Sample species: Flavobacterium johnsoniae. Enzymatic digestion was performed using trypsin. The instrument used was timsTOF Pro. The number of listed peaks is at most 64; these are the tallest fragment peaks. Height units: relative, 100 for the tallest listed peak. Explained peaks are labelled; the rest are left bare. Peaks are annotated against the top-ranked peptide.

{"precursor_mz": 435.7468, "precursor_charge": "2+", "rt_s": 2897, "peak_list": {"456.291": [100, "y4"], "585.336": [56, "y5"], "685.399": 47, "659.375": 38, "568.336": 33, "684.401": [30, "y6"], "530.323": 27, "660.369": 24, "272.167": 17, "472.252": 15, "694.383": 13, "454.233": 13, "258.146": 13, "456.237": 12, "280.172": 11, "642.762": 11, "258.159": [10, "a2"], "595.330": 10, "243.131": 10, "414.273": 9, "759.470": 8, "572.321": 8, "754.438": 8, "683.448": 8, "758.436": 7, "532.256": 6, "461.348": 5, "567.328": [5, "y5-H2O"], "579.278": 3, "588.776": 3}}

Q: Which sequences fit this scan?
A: WVEPARL
Posterior probability: 0.98

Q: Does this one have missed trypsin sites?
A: 1, after R6.

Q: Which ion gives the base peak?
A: It is y4 at m/z 456.291: the last 4 residues (PARL), charge 1+.

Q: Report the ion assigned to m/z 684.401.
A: Ion y6 is the peak at m/z 684.401: the last 6 residues (VEPARL), charge 1+.

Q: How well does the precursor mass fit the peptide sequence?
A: The theoretical m/z is 435.7452, which gives an error of +3.6 ppm.